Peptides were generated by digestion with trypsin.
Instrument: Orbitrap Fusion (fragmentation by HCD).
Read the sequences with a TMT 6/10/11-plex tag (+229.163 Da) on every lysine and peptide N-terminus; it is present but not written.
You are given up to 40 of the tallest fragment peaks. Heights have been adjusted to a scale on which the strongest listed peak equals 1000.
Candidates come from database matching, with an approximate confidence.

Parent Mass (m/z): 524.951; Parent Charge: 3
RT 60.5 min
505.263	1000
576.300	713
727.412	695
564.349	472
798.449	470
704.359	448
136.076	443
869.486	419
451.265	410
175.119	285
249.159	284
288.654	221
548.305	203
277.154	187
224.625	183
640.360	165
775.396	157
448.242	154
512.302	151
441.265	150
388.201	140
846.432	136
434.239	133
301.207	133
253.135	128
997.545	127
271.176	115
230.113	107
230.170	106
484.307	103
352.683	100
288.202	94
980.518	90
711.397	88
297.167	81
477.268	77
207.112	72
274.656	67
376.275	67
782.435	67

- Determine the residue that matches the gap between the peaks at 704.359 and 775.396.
  Peak-to-peak difference 71.037; matches alanine (A), residue mass 71.037.

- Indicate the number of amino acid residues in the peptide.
  12 residues in total.

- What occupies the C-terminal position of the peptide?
  R = arginine.

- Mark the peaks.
  136.08: imm(Y) | 175.12: y1 | 230.17: whole tag | 249.16: int YI-CO | 271.18: y2-NH3 | 277.15: int YI | 288.20: y2 | 301.21: b1 | 434.24: y3-NH3 | 441.27: b3-CH4SO | 448.24: b2 | 451.27: y3 | 477.27: a3 | 505.26: b3 | 512.30: b4-CH4SO | 548.31: a4 | 564.35: y4 | 576.30: b4 | 640.36: b5-CH4SO | 704.36: b5 | 711.40: b6-CH4SO | 727.41: y5 | 775.40: b6 | 782.44: b7-CH4SO | 798.45: y6 | 846.43: b7 | 869.49: y7 | 980.52: y8-NH3 | 997.55: y8

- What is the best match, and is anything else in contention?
  AM[Oxidation]GAQAAYIYIR, probability 99%

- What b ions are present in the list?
  b1, b2, b3, b4, b5, b6 and b7.

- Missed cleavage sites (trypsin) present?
  Zero missed sites.

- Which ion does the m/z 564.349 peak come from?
  At m/z 564.349 the ion is y4, which denotes the last 4 residues (IYIR), charge 1+.

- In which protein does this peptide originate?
  NADH dehydrogenase [ubiquinone] flavoprotein 1, mitochondrial (ND-51, Q9VMI3), residues 163 to 174.